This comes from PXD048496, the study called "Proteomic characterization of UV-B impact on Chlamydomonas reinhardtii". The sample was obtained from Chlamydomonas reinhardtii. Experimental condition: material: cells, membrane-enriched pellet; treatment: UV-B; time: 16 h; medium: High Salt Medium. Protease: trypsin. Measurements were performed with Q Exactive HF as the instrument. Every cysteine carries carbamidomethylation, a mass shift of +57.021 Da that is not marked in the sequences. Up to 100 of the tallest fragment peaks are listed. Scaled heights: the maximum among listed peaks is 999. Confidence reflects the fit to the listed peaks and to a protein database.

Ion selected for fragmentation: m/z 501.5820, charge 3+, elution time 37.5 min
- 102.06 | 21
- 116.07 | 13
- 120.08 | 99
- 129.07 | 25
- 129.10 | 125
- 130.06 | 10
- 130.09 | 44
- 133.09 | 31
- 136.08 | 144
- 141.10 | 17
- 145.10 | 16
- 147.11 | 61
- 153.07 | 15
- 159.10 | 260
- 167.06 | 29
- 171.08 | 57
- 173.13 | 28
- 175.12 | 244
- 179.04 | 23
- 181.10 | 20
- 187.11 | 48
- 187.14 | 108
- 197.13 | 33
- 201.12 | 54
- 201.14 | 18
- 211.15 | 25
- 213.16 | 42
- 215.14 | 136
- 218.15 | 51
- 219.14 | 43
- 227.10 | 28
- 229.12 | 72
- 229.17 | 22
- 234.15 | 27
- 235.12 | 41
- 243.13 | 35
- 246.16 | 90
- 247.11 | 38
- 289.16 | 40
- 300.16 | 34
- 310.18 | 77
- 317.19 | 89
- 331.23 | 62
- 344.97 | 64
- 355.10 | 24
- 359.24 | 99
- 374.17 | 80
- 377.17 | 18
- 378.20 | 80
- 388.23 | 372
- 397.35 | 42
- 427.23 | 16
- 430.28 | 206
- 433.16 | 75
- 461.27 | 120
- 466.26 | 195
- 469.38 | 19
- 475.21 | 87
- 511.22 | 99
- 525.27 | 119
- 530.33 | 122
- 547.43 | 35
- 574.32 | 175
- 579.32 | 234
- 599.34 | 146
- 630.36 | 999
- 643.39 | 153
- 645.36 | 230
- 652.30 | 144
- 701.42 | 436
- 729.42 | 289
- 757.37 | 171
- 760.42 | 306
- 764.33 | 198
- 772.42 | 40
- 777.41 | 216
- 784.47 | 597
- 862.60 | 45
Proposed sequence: TIYYMAADSVAAAR
Estimated confidence: very high
Runners-up: none in contention
Modified residues: none
Mass error: +0.4 ppm
Intensity explained: 20%
Bonds covered: 7 of 13
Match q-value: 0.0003
Protein match: Heat shock protein 90C (HSP90C, Q66T67)
Position in protein: 543-556
Observed mass: 1501.724 Da
Peak annotations: 136.08 (imm. Y), 159.10 (y3^2), 175.12 (y1), 187.14 (a2), 197.13 (b2-H2O), 215.14 (b2), 246.16 (y2), 300.16 (y3-NH3), 317.19 (y3), 378.20 (b3), 388.23 (y4), 574.32 (y6)